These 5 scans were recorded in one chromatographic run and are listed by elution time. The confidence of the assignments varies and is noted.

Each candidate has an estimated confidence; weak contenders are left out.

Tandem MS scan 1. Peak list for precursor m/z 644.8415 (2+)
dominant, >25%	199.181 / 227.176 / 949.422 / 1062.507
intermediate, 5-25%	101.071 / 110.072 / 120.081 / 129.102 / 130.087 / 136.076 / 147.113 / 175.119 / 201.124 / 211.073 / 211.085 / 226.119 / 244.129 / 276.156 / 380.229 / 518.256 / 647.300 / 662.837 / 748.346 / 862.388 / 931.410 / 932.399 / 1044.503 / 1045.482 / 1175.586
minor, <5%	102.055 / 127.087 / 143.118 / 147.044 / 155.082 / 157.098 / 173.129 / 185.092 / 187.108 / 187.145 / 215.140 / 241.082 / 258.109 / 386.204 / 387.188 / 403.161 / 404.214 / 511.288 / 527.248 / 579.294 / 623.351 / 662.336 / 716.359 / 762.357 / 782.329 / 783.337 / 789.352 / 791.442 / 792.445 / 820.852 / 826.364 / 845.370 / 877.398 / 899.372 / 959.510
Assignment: ILLSNTENQEK
Assignment confidence: firm, 99%
Alternatives: -
Error: +1.1 ppm | Bond coverage: 10 of 10 | Order taken from the database: none
Peaks accounted for: 101.071 [imm(Q)]; 102.055 [imm(E)]; 129.102 [y1-18]; 130.087 [y1-17]; 147.113 [y1]; 173.129 [int(LS-28)]; 199.181 [a2]; 201.124 [int(LS)]; 227.176 [b2]; 258.109 [int(QE)]; 276.156 [y2]; 386.204 [y3-18]; 387.188 [y3-17]; 404.214 [y3]; 518.256 [y4]; 579.294 [y10-18^2]; 647.300 [y5]; 748.346 [y6]; 845.370 [y7-17]; 862.388 [y7]; 931.410 [y8-18]; 932.399 [y8-17]; 949.422 [y8]; 1044.503 [y9-18]; 1045.482 [y9-17]; 1062.507 [y9]; 1175.586 [y10]

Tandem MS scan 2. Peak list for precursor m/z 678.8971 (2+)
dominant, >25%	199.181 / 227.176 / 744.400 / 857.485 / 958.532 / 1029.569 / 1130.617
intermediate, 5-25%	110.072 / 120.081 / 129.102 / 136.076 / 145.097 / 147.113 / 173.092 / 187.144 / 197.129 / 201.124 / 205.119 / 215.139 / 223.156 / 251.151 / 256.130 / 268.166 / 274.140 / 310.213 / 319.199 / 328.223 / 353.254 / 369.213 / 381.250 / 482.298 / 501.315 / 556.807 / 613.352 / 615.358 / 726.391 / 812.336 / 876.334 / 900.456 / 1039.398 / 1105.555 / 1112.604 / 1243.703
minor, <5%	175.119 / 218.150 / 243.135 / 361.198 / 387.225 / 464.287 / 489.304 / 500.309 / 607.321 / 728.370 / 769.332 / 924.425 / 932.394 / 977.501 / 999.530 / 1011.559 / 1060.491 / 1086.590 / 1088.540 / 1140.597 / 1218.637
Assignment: ILTATIENNRVI
Assignment confidence: firm, 99%
Alternatives: -
Error: +1.8 ppm | Bond coverage: 9 of 11 | Order taken from the database: N9-V11
Peaks accounted for: 145.097 [int(TA-28)]; 173.092 [int(TA)]; 187.144 [int(LT-28)]; 197.129 [int(LT-18)]; 199.181 [a2]; 215.139 [int(LT)]; 227.176 [b2]; 243.135 [int(IE)]; 256.130 [int(TAT-18)]; 274.140 [int(TAT)]; 310.213 [b3-18]; 328.223 [b3]; 381.250 [b4-18]; 387.225 [int(LTAT)]; 482.298 [b5-18]; 500.309 [b5]; 501.315 [y4]; 556.807 [y10-18^2]; 613.352 [b11^2]; 615.358 [y5]; 726.391 [y6-18]; 744.400 [y6]; 857.485 [y7]; 958.532 [y8]; 1011.559 [y9-18]; 1029.569 [y9]; 1112.604 [y10-18]; 1130.617 [y10]; 1243.703 [y11]

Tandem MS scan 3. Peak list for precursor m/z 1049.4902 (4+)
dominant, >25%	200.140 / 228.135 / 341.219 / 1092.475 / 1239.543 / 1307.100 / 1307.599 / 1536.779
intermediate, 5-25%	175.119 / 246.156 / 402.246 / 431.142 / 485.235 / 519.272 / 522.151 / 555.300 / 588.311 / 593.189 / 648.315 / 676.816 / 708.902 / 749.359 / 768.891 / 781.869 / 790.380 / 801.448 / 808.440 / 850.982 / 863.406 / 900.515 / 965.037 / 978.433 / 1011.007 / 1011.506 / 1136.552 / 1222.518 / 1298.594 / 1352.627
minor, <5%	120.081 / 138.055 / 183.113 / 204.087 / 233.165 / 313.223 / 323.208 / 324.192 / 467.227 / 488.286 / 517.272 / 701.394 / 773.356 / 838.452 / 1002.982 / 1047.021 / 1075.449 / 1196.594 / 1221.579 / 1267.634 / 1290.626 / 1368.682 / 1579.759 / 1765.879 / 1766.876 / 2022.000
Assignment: AKFGRNGSDC[Carbamidomethyl]PDKFC[Carbamidomethyl]LFQSETK[Acetyl]NLLFNDNTEC[Carbamidomethyl]LAR
Assignment confidence: tentative, 40%
Alternatives: [Acetyl]-AKFGRNGSDC[Carbamidomethyl]PDKFC[Carbamidomethyl]LFQSETKNLLFNDNTEC[Carbamidomethyl]LAR (speculative, 25%); AKFGRNGSDC[Carbamidomethyl]PDK[Acetyl]FC[Carbamidomethyl]LFQSETKNLLFNDNTEC[Carbamidomethyl]LAR (speculative, 20%)
Peaks accounted for (first sequence): 120.081 [imm(F)]; 175.119 [y1]; 183.113 [b2-17]; 200.140 [b2]; 246.156 [y2]; 341.219 [int(NLL)]; 467.227 [b9^2]; 488.286 [int(NLLF)]; 519.272 [y4]; 648.315 [y5]; 676.816 [y11^2]; 749.359 [y6]; 781.869 [b14-18^2]; 790.380 [y13^2]; 863.406 [y7]; 978.433 [y8]; 1075.449 [y9-17]; 1092.475 [y9]; 1222.518 [y10-17]; 1239.543 [y10]; 1352.627 [y11]; 1579.759 [y13]

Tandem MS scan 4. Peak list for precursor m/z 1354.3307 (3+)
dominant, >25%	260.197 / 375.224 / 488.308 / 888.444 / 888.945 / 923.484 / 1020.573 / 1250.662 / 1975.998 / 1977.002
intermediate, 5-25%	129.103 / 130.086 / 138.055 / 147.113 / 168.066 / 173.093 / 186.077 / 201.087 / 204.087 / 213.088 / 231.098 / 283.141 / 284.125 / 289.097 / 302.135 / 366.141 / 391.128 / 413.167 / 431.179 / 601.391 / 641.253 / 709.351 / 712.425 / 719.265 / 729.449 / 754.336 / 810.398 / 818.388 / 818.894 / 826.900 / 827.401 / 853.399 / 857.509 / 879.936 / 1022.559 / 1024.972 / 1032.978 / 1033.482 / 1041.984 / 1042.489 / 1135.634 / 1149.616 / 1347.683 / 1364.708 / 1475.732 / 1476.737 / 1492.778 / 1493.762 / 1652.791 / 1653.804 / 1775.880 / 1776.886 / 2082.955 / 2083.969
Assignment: QIQAQISALEEQLQQIRAETEC[Carbamidomethyl]QNTEYQQLLDIK at M+1
Assignment confidence: speculative, 20%
Alternatives: QIQAQ[Deamidated]ISALEEQLQQIRAETEC[Carbamidomethyl]QNTEYQQLLDIK (speculative, 20%); QIQ[Deamidated]AQISALEEQLQQIRAETEC[Carbamidomethyl]QNTEYQQLLDIK (speculative, 10%); QIQAQISALEEQLQ[Deamidated]QIRAETEC[Carbamidomethyl]QNTEYQQLLDIK (speculative, 10%)
Peaks accounted for (first sequence): 129.103 [y1-18]; 130.086 [y1-17]; 147.113 [y1]; 260.197 [y2]; 284.125 [int(AET-18)]; 302.135 [int(AET)]; 375.224 [y3]; 391.128 [int(TEC[Carbamidomethyl])]; 431.179 [int(AETE)]; 488.308 [y4]; 601.391 [y5]; 712.425 [y6-17]; 729.449 [y6]; 818.388 [y13-17^2]; 818.894 [y13-17^2 13C]; 826.900 [y13^2]; 827.401 [y13^2 13C]; 857.509 [y7]; 1020.573 [y8]; 1032.978 [y17-18^2]; 1033.482 [y17-17^2]; 1041.984 [y17^2]; 1042.489 [y17^2 13C]; 1149.616 [y9]; 1250.662 [y10]; 1347.683 [y11-17]; 1364.708 [y11]; 1475.732 [y12-17]; 1476.737 [y12-17 13C]; 1652.791 [y13]; 1653.804 [y13 13C]; 2082.955 [y17]; 2083.969 [y17 13C]

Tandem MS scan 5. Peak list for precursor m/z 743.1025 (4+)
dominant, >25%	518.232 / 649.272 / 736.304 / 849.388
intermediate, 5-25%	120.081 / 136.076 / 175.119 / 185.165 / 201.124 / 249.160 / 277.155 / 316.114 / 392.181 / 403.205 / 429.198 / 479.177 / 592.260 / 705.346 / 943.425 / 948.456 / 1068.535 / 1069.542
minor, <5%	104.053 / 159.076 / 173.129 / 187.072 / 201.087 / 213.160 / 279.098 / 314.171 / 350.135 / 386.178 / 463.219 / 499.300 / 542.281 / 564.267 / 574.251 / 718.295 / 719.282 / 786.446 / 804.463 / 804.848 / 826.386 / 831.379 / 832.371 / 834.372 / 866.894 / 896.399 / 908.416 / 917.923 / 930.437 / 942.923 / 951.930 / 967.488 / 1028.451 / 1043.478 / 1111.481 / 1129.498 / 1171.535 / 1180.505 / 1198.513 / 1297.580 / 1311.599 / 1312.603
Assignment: LYDAELSQM[Oxidation]QTHVSDTSVVLSMDNNR
Assignment confidence: good, 90%
Alternatives: -
Error: +9.0 ppm | Bond coverage: 12 of 25 | Order taken from the database: L1-Y2, S7-V18
Peaks accounted for: 104.053 [imm(M)]; 136.076 [imm(Y)]; 159.076 [int(DA-28)]; 173.129 [int(LS-28)]; 175.119 [y1]; 185.165 [int(VL-28)]; 187.072 [int(DA)]; 201.087 [int(AE)]; 201.124 [int(LS)]; 213.160 [int(VL)]; 249.160 [a2]; 277.155 [b2]; 279.098 [int(YD)]; 314.171 [int(AEL)]; 316.114 [int(DAE)]; 350.135 [int(YDA)]; 386.178 [y3-17]; 392.181 [b3]; 403.205 [y3]; 429.198 [int(DAEL)]; 463.219 [b4]; 479.177 [int(YDAE)]; 518.232 [y4]; 564.267 [a5]; 574.251 [b5-18]; 592.260 [b5]; 649.272 [y5]; 705.346 [b6]; 718.295 [y6-18]; 719.282 [y6-17]; 736.304 [y6]; 831.379 [y7-18]; 849.388 [y7]; 948.456 [y8]

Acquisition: The sample was obtained from Homo sapiens. The sample: material: stimulated saliva; extract: LysC and trypsin digest; method: nano-LC C18 reversed phase, Q Exactive HF, top12 DDA HCD. Fragmentation = HCD.